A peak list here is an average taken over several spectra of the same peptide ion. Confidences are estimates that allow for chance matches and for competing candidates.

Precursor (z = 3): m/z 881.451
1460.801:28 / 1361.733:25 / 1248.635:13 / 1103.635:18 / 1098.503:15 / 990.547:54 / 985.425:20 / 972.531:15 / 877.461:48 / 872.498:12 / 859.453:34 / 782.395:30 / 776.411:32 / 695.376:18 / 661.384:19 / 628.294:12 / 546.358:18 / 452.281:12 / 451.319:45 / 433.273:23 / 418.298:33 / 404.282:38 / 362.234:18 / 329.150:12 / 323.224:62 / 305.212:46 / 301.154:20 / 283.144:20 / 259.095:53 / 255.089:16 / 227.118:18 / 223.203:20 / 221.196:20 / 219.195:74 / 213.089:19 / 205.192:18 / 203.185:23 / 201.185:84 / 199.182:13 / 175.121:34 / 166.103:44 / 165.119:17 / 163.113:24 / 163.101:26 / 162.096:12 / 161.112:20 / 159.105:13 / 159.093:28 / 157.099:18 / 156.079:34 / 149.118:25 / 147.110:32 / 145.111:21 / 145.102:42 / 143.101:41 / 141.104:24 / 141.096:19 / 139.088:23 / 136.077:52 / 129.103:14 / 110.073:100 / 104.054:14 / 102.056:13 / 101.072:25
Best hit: (itraq8)-GALDDTIIGN(deam)GVIIDNQC(cam)QIAH
Estimated probability: 99%
Could also be: none
Modified residues: an iTRAQ 8-plex tag on the N-terminus, deamidation on N10 and carbamidomethylation on C18
Formula: C105[13C]7H184N31[15N]O39S
Calculated mass: 2641.3324 Da
Bonds covered: 13 of 21
From protein: UDP-3-O-(3-hydroxymyristoyl)glucosamine N-acyltransferase (lpxD, P21645)
Taxon: Escherichia coli
Order not fixed by the main ion series: G9-I13, D15-Q17, C18-I20
Peaks accounted for: 101.072: imm Q; 110.073: imm H; 156.079: y1; 227.118: y2; 305.212: intact tag; 329.150: internal GN(deam)GV; 362.234: b1; 433.273: b2; 546.358: b3; 628.294: y5; 661.384: b4; 776.411: b5; 859.453: b6-H2O; 877.461: b6; 972.531: b7-H2O; 985.425: y8; 990.547: b7; 1098.503: y9; 1103.635: b8

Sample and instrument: The sample analysed here came from Escherichia coli. Ions fragmented via HCD.